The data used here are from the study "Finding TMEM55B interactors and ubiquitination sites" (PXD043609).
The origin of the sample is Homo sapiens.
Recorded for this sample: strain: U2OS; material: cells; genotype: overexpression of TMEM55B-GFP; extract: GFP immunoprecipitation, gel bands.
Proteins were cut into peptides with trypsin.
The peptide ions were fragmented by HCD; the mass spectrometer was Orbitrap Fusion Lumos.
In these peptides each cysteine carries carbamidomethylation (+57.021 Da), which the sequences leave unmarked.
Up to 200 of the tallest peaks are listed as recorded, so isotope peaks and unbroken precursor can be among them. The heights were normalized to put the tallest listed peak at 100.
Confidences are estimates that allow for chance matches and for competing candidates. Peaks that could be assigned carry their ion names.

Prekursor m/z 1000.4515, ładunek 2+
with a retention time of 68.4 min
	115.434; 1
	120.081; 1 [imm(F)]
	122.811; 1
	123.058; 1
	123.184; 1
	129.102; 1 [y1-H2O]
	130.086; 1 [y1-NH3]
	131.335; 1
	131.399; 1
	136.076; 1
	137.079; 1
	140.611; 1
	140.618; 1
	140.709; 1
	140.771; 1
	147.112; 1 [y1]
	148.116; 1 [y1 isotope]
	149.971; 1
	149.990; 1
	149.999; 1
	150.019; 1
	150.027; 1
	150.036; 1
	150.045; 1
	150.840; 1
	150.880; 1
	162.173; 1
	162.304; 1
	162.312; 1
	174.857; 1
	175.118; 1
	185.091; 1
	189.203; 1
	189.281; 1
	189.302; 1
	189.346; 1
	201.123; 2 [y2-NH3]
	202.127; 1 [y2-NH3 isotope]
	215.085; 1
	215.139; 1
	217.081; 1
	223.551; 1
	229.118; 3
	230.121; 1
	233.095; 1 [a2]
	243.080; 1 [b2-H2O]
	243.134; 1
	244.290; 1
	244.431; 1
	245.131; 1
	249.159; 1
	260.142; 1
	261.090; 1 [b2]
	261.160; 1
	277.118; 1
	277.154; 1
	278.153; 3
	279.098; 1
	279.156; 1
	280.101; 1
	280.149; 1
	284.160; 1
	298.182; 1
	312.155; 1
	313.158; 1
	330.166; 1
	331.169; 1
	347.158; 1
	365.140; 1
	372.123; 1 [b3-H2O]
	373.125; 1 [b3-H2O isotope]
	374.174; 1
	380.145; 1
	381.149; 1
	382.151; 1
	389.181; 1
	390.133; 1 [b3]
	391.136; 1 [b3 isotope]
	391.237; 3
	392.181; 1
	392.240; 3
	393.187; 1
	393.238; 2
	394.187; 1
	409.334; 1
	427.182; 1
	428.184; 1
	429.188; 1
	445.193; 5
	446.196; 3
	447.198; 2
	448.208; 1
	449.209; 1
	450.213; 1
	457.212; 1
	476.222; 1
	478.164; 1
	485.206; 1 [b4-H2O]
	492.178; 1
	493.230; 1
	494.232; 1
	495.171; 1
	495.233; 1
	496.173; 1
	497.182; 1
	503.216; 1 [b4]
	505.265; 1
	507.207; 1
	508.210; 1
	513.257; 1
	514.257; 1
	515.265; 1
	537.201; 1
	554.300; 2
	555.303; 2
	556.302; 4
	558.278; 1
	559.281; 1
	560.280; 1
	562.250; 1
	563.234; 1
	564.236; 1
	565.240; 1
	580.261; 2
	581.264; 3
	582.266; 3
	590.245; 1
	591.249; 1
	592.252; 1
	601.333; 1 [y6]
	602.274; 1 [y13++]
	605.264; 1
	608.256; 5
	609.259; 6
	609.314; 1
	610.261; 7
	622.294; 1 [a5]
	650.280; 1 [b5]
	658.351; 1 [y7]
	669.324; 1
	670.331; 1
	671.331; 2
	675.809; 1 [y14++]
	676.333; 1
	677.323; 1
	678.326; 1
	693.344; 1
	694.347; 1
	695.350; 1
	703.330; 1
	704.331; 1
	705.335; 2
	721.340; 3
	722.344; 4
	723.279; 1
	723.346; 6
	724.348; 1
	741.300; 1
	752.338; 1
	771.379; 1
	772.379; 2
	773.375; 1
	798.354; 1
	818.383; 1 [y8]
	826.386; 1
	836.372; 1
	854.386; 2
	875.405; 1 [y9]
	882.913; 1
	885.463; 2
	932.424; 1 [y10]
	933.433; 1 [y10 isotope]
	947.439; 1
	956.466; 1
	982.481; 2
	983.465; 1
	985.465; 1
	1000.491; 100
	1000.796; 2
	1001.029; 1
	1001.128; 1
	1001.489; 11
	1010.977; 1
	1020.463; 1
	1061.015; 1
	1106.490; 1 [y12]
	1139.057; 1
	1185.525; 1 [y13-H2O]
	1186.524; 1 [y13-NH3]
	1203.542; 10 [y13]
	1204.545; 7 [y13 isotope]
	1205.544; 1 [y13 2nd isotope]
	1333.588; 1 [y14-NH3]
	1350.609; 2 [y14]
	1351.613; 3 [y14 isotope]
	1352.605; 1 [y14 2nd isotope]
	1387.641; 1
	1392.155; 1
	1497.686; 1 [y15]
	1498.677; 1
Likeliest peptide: EMELFFPSSGGCGPANTAK - 0.99
Mods: only the fixed ones; Chemical formula: C86H130N22O29S2; Calculated monoisotopic mass: 1998.8815 Da; Mass error: +3.4 ppm; Matched intensity: 15%; Bond coverage: 12 of 18; Taxon: Homo sapiens; Measured neutral mass: 1998.888 Da